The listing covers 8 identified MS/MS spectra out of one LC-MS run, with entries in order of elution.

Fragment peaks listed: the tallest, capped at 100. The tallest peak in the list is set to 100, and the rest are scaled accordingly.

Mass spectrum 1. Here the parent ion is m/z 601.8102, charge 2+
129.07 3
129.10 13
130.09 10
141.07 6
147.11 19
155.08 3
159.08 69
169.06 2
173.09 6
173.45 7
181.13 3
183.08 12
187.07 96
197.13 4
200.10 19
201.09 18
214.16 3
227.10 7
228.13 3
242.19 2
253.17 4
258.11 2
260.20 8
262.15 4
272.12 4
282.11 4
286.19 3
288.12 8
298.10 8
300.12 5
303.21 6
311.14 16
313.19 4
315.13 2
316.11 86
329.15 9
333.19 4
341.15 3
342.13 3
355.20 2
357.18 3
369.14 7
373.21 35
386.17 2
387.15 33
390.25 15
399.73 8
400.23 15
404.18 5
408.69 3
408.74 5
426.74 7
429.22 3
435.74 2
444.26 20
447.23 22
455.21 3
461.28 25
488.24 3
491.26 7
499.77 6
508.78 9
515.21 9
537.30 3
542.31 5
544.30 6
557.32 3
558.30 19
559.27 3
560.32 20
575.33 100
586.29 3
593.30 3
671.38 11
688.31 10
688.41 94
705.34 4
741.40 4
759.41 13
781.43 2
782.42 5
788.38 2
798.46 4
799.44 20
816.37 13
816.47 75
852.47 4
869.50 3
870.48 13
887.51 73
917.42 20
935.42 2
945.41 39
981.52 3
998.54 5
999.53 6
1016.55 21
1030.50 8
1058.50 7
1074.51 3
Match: DAEAQINASRK
Probability correct: 99%
Elemental formula: C48H83N17O19
Monoisotopic mass: 1201.6051 Da
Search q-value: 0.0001
Identified fragments: 147.11 (y1), 303.21 (y2), 390.25 (y3), 461.28 (y4), 575.33 (y5), 688.41 (y6), 816.47 (y7), 408.74 (y7^2), 887.51 (y8), 444.26 (y8^2), 1016.55 (y9), 508.78 (y9^2), 544.30 (y10^2), 187.07 (b2), 316.11 (b3), 387.15 (b4), 515.21 (b5), 129.10 (y1-18), 130.09 (y1-17), 286.19 (y2-17), 557.32 (y5-18), 558.30 (y5-17), 671.38 (y6-17), 798.46 (y7-18), 799.44 (y7-17), 399.73 (y7-18^2), 400.23 (y7-17^2), 869.50 (y8-18), 870.48 (y8-17), 435.74 (y8-17^2), 998.54 (y9-18), 999.53 (y9-17), 499.77 (y9-18^2), 169.06 (b2-18), 298.10 (b3-18), 369.14 (b4-18), 159.08 (a2), 288.12 (a3), 593.30 (precursor-17^2), 173.09 (int. AE-28), 183.08 (int. AE-18), 200.10 (int. AQ), 201.09 (int. AE), 228.13 (int. IN), 272.12 (int. AEA), 311.14 (int. EAQ-18), 313.19 (int. AQI), 329.15 (int. EAQ), 429.22 (int. NASR)
Looks chimeric with: LRC[Carbamidomethyl]EEQELK (2+), giving 260.20 (y2), 559.27 (b4), 688.31 (b5), 816.37 (b6), 935.42 (y7), 945.41 (b7), 1058.50 (b8)

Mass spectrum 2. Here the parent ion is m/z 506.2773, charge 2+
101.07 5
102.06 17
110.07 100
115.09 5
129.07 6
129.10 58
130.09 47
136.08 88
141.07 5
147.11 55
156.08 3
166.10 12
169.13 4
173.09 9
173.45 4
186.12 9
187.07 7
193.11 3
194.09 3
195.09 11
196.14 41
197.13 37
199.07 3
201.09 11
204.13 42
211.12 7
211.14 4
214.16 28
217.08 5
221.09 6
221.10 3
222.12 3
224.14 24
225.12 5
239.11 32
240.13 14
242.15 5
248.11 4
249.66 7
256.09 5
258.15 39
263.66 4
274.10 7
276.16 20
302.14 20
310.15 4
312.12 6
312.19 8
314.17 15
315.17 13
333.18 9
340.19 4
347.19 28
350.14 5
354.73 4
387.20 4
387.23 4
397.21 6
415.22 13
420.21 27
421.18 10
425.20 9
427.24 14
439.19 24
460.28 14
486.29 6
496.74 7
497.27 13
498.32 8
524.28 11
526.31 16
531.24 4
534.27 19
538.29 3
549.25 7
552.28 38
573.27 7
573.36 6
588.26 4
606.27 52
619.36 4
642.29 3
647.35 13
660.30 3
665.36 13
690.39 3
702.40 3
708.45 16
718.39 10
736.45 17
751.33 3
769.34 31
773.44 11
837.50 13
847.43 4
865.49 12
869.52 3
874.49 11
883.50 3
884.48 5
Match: HTAEIIAEK
Probability correct: 99%
Elemental formula: C44H74N12O15
Monoisotopic mass: 1010.5397 Da
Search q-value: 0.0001
Identified fragments: 147.11 (y1), 276.16 (y2), 347.19 (y3), 460.28 (y4), 573.36 (y5), 702.40 (y6), 773.44 (y7), 387.23 (y7^2), 874.49 (y8), 239.11 (b2), 310.15 (b3), 439.19 (b4), 552.28 (b5), 665.36 (b6), 129.10 (y1-18), 130.09 (y1-17), 258.15 (y2-18), 221.10 (b2-18), 421.18 (b4-18), 534.27 (b5-18), 647.35 (b6-18), 718.39 (b7-18), 847.43 (b8-18), 211.12 (a2), 524.28 (a5), 497.27 (precursor-18^2), 302.14 (int. TAE), 314.17 (int. AEI), 415.22 (int. TAEI), 102.06 (Imm-E), 110.07 (Imm-H)

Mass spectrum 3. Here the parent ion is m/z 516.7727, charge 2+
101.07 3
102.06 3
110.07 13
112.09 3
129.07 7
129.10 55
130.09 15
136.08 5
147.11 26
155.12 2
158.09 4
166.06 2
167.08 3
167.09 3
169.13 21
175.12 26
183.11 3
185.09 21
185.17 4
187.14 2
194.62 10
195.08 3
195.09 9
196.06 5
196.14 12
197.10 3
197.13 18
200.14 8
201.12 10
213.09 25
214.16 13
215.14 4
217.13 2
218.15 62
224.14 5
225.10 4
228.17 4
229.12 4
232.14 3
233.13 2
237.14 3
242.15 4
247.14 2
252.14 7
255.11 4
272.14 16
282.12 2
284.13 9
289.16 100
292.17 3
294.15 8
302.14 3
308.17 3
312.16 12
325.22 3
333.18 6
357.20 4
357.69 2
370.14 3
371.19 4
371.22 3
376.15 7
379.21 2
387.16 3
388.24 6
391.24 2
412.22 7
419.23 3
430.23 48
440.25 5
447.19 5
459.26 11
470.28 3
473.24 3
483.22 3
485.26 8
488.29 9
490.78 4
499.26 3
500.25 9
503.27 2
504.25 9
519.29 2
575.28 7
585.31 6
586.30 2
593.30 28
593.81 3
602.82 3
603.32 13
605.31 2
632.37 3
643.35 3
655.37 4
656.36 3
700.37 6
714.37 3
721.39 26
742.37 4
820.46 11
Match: DPVKYPDAK
Probability correct: 99%
Elemental formula: C47H73N11O15
Monoisotopic mass: 1031.5288 Da
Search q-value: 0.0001
Identified fragments: 147.11 (y1), 218.15 (y2), 333.18 (y3), 430.23 (y4), 593.30 (y5), 721.39 (y6), 820.46 (y7), 459.26 (y8^2), 213.09 (b2), 312.16 (b3), 440.25 (b4), 603.32 (b5), 700.37 (b6), 129.10 (y1-18), 130.09 (y1-17), 200.14 (y2-18), 201.12 (y2-17), 412.22 (y4-18), 575.28 (y5-18), 195.08 (b2-18), 294.15 (b3-18), 585.31 (b5-18), 185.09 (a2), 284.13 (int. PDA), 325.22 (int. PVK), 376.15 (int. YPD), 391.24 (int. VKY), 447.19 (int. YPDA), 488.29 (int. PVKY), 504.25 (int. KYPD), 136.08 (Imm-Y)

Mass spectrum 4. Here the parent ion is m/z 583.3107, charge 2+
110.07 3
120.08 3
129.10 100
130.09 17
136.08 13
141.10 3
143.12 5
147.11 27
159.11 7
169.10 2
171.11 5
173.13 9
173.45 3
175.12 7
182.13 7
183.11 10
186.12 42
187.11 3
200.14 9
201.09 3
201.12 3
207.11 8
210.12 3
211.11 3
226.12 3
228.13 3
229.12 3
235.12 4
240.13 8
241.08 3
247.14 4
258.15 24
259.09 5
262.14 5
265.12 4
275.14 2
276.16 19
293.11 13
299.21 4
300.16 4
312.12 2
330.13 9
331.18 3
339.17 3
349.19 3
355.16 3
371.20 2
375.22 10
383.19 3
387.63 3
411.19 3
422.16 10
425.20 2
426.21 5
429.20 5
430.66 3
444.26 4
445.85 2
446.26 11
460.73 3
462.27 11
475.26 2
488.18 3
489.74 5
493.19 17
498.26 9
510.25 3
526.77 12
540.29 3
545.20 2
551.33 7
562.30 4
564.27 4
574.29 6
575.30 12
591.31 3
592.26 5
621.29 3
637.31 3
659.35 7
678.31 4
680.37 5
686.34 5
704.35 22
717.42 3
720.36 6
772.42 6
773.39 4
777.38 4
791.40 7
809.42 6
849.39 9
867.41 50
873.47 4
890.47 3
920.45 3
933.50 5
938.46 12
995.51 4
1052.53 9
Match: LGKYEEAVEK
Probability correct: 95%
Elemental formula: C52H84N12O18
Monoisotopic mass: 1164.6027 Da
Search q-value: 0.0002
Identified fragments: 147.11 (y1), 276.16 (y2), 375.22 (y3), 446.26 (y4), 575.30 (y5), 704.35 (y6), 867.41 (y7), 995.51 (y8), 498.26 (y8^2), 1052.53 (y9), 526.77 (y9^2), 171.11 (b2), 299.21 (b3), 462.27 (b4), 591.31 (b5), 720.36 (b6), 791.40 (b7), 890.47 (b8), 129.10 (y1-18), 130.09 (y1-17), 258.15 (y2-18), 686.34 (y6-18), 425.20 (y7-18^2), 489.74 (y8-17^2), 444.26 (b4-18), 773.39 (b7-18), 143.12 (a2), 186.12 (int. GK), 201.09 (int. EA), 201.12 (int. VE-28), 211.11 (int. VE-18), 229.12 (int. VE), 241.08 (int. EE-18), 259.09 (int. EE), 265.12 (int. YE-28), 293.11 (int. YE), 300.16 (int. EAV), 312.12 (int. EEA-18), 330.13 (int. EEA), 349.19 (int. GKY), 422.16 (int. YEE), 429.20 (int. EEAV), 493.19 (int. YEEA), 136.08 (Imm-Y)

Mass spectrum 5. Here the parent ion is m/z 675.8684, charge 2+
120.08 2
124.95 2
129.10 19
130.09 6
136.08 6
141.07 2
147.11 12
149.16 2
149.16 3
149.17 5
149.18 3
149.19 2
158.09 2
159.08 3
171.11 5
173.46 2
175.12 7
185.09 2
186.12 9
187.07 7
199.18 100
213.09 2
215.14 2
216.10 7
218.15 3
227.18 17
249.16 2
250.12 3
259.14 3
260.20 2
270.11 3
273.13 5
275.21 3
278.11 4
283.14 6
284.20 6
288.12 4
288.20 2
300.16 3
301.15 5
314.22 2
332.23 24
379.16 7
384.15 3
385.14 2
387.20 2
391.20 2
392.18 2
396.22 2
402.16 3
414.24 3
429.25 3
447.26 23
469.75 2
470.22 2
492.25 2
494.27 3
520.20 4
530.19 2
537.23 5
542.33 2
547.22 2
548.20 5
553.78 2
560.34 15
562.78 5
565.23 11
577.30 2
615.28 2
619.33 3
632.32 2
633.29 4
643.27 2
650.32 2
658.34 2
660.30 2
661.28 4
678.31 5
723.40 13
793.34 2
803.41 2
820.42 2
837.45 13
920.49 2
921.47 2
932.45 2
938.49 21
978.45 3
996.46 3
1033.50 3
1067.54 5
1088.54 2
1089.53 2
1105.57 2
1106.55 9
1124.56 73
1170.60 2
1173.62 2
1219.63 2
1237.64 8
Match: IIGETNYIDGKK
Probability correct: 99%
Elemental formula: C60H99N15O20
Monoisotopic mass: 1349.7191 Da
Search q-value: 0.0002
Identified fragments: 147.11 (y1), 275.21 (y2), 332.23 (y3), 447.26 (y4), 560.34 (y5), 723.40 (y6), 837.45 (y7), 938.49 (y8), 469.75 (y8^2), 1067.54 (y9), 1124.56 (y10), 562.78 (y10^2), 1237.64 (y11), 619.33 (y11^2), 227.18 (b2), 284.20 (b3), 129.10 (y1-18), 130.09 (y1-17), 314.22 (y3-18), 429.25 (y4-18), 542.33 (y5-18), 820.42 (y7-17), 920.49 (y8-18), 921.47 (y8-17), 1106.55 (y10-18), 553.78 (y10-18^2), 1219.63 (y11-18), 199.18 (a2), 159.08 (int. GE-28), 171.11 (int. IG), 186.12 (int. GK), 187.07 (int. GE), 216.10 (int. TN), 250.12 (int. NY-28), 270.11 (int. GET-18), 278.11 (int. NY), 288.12 (int. GET), 300.16 (int. IGE), 301.15 (int. DGK), 379.16 (int. TNY), 391.20 (int. NYI), 392.18 (int. YID), 402.16 (int. GETN), 414.24 (int. IDGK), 492.25 (int. TNYI), 136.08 (Imm-Y)

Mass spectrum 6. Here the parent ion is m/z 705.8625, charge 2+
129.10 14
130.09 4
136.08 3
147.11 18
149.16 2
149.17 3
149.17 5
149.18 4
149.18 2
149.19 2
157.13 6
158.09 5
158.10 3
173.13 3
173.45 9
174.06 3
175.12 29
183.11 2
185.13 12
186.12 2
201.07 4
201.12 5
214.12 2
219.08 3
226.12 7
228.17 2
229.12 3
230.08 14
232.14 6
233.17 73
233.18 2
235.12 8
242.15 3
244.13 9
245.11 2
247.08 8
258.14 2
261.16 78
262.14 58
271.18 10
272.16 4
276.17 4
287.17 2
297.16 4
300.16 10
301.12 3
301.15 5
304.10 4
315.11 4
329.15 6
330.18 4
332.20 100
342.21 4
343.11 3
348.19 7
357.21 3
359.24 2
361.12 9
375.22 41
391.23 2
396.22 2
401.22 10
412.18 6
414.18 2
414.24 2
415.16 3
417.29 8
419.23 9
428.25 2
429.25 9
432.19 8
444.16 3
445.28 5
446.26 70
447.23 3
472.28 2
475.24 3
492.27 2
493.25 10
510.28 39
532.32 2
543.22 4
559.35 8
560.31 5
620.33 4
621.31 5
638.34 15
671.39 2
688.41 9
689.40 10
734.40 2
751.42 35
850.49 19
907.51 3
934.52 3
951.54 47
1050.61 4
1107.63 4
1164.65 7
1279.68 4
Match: MDGGVTVLQPHTR
Probability correct: 99%
Elemental formula: C59H99N19O19S
Monoisotopic mass: 1409.7085 Da
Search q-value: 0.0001
Identified fragments: 175.12 (y1), 276.17 (y2), 510.28 (y4), 638.34 (y5), 751.42 (y6), 850.49 (y7), 951.54 (y8), 1050.61 (y9), 1107.63 (y10), 1164.65 (y11), 1279.68 (y12), 247.08 (b2), 304.10 (b3), 361.12 (b4), 158.09 (y1-17), 492.27 (y4-18), 493.25 (y4-17), 620.33 (y5-18), 621.31 (y5-17), 734.40 (y6-17), 934.52 (y8-17), 343.11 (b4-18), 543.22 (b6-18), 219.08 (a2), 214.12 (int. GGV), 230.08 (int. DGG), 258.14 (int. GVT), 329.15 (int. DGGV), 357.21 (int. GVTV)

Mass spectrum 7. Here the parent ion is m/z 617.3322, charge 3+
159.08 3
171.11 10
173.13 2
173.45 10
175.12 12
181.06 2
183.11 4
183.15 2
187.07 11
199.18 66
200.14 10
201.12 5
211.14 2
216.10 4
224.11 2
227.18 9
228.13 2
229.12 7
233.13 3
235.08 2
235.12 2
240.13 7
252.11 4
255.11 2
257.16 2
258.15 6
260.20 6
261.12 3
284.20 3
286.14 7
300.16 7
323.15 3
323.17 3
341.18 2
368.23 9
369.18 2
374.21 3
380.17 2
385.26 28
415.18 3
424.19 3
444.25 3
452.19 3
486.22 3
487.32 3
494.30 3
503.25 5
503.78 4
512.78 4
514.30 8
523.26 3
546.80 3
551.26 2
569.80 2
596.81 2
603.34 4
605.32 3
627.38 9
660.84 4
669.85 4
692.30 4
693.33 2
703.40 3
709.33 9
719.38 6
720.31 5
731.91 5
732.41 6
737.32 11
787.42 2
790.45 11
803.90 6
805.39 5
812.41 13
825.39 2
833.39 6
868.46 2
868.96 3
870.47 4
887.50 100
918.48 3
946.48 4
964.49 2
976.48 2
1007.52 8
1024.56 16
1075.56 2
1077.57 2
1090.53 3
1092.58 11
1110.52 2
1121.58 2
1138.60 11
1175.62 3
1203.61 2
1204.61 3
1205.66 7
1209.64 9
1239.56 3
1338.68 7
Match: LIGEVEANHPYLEPIR
Probability correct: 99%
Elemental formula: C84H132N22O25
Monoisotopic mass: 1848.9734 Da
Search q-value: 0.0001
Identified fragments: 175.12 (y1), 385.26 (y3), 514.30 (y4), 627.38 (y5), 790.45 (y6), 887.50 (y7), 444.25 (y7^2), 1024.56 (y8), 512.78 (y8^2), 1138.60 (y9), 569.80 (y9^2), 1209.64 (y10), 605.32 (y10^2), 1338.68 (y11), 669.85 (y11^2), 719.38 (y12^2), 812.41 (y14^2), 868.96 (y15^2), 227.18 (b2), 284.20 (b3), 368.23 (y3-17), 870.47 (y7-17), 503.78 (y8-18^2), 1121.58 (y9-17), 596.81 (y10-17^2), 660.84 (y11-18^2), 803.90 (y14-17^2), 494.30 (b5-18), 199.18 (a2), 159.08 (int. GE-28), 171.11 (int. IG), 183.15 (int. PI-28), 187.07 (int. GE), 201.12 (int. EV-28), 211.14 (int. PI), 224.11 (int. NH-28), 229.12 (int. EV), 233.13 (int. PY-28), 235.12 (int. HP), 252.11 (int. NH), 261.12 (int. PY), 286.14 (int. GEV), 300.16 (int. IGE), 323.15 (int. ANH), 374.21 (int. PYL), 415.18 (int. GEVE), 452.19 (int. EANH), 503.25 (int. PYLE)

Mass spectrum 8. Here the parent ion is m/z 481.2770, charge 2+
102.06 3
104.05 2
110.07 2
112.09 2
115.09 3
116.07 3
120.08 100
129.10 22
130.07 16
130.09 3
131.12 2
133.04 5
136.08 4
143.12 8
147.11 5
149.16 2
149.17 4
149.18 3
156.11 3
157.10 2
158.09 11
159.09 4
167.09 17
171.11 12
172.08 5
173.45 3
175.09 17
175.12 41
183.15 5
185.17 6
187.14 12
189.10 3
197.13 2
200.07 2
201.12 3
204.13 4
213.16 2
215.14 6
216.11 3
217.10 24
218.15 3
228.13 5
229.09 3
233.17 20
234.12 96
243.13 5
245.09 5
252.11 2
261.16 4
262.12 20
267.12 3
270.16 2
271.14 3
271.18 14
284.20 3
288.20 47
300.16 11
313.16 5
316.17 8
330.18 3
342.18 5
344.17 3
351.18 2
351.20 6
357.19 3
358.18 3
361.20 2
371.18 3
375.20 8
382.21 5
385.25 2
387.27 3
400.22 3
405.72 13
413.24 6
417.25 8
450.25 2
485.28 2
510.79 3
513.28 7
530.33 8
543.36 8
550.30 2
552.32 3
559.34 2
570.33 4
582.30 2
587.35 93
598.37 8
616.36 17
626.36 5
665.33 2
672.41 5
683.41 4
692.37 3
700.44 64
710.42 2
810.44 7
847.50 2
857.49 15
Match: NFIGLELR
Probability correct: 99%
Elemental formula: C44H72N12O12
Monoisotopic mass: 960.5393 Da
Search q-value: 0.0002
Identified fragments: 175.12 (y1), 288.20 (y2), 417.25 (y3), 530.33 (y4), 587.35 (y5), 700.44 (y6), 847.50 (y7), 262.12 (b2), 375.20 (b3), 158.09 (y1-17), 271.18 (y2-17), 400.22 (y3-17), 570.33 (y5-17), 683.41 (y6-17), 245.09 (b2-17), 357.19 (b3-18), 358.18 (b3-17), 234.12 (a2), 143.12 (int. IG-28), 171.11 (int. IG), 215.14 (int. LE-28), 233.17 (int. FI-28), 243.13 (int. LE), 261.16 (int. FI), 284.20 (int. IGL), 300.16 (int. GLE), 413.24 (int. IGLE), 102.06 (Imm-E), 112.09 (Imm-R-17), 120.08 (Imm-F)

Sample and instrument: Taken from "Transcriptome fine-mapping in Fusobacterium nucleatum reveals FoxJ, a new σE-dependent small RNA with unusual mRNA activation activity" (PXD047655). Species of origin: Fusobacterium nucleatum subsp. nucleatum ATCC 23726. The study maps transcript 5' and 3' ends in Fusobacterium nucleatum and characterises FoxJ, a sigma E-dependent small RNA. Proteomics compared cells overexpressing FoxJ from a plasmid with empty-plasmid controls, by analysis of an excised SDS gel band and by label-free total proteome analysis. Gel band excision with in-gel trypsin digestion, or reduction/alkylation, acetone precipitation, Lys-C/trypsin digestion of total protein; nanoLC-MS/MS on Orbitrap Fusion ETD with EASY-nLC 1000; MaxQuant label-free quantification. Digest: trypsin. The measurements used Orbitrap Fusion as the mass spectrometer and HCD for fragmentation.